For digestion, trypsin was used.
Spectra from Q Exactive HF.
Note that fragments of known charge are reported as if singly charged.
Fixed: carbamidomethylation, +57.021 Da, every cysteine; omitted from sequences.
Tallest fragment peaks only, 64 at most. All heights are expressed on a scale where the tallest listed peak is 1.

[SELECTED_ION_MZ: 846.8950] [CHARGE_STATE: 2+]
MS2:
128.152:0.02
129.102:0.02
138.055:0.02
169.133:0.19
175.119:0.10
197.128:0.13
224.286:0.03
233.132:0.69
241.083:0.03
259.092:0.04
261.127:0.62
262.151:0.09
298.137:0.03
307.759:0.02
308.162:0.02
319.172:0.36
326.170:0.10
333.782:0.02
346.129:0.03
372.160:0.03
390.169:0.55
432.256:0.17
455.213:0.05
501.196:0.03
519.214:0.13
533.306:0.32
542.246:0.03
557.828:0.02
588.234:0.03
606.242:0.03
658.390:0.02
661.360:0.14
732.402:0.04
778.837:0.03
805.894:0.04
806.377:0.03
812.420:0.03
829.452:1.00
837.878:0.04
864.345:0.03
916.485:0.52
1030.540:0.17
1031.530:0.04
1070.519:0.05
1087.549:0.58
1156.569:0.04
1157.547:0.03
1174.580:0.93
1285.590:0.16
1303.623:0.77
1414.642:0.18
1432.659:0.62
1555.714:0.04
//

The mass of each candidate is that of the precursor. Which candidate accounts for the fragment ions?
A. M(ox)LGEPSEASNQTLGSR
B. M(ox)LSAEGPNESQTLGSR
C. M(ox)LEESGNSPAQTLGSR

Chosen: C (M(ox)LEESGNSPAQTLGSR). b and y ions matched to peaks: 8 for A, 8 for B and 18 for C.

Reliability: 0.99
Assigned peaks:
- y1, 175.119
- b2-CH4SO, 197.128
- a2, 233.132
- EE-H2O internal, 241.083
- EE internal, 259.092
- b2, 261.127
- y2, 262.151
- y3, 319.172
- b3-CH4SO, 326.170
- b3-H2O, 372.160
- b3, 390.169
- y4, 432.256
- b4-CH4SO, 455.213
- b4-H2O, 501.196
- b4, 519.214
- y5, 533.306
- b5-CH4SO, 542.246
- b5-H2O, 588.234
- b5, 606.242
- y6, 661.360
- y7, 732.402
- y8-NH3, 812.420
- y8, 829.452
- b8, 864.345
- y9, 916.485
- y11-NH3, 1070.519
- y11, 1087.549
- y12-H2O, 1156.569
- y12-NH3, 1157.547
- y12, 1174.580
- y13, 1303.623
- y14, 1432.659